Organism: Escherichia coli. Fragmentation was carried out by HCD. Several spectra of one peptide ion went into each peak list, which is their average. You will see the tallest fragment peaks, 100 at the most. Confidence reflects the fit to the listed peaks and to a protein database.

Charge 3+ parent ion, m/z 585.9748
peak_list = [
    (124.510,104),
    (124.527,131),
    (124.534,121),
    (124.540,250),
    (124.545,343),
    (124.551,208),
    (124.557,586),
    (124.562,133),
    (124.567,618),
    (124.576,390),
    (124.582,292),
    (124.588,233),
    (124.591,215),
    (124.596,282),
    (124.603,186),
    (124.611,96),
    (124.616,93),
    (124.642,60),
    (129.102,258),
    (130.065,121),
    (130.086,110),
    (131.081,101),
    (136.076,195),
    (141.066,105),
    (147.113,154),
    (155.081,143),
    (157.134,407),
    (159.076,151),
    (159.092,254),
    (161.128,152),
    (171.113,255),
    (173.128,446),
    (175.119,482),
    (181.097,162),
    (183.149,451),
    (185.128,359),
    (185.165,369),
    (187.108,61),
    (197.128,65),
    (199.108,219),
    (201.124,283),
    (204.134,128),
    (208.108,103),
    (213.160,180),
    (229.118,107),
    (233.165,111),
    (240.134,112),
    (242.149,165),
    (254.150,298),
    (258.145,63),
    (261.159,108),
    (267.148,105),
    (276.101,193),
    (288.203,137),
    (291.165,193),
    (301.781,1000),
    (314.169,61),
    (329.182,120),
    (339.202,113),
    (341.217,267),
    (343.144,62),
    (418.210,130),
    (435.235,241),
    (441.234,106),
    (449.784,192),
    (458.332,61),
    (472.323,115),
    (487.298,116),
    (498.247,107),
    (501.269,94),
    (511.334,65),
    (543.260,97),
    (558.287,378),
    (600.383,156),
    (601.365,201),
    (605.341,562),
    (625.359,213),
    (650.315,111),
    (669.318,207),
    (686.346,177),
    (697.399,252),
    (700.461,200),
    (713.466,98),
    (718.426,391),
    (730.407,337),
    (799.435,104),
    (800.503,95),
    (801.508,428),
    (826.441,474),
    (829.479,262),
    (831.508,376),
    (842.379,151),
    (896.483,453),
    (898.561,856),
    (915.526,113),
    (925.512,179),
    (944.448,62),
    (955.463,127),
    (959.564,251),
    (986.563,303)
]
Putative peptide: SIQMTWLPIQGPEQK (prob. 0.99)
Modified residues: none
Formula: C79H126N20O23S
Monoisotopic mass: 1754.9025 Da
Intensity explained: 14%
Bonds covered: 8 of 14
From protein: Uncharacterized protein YiiQ (yiiQ, P32160)
Organism: Escherichia coli
Residues the ladder does not order: S1-I2, M4-L7, P12-Q14
Peaks accounted for:
y8 896.483
a2 173.128
y5 558.287
b2 201.124
y1-18 129.102
imm(W) 159.092
y6-17 669.318
y6 686.346
y1 147.113
b3 329.182
y1-17 130.086
y7 799.435
b5-18 543.260
y4 501.269
y2-17 258.145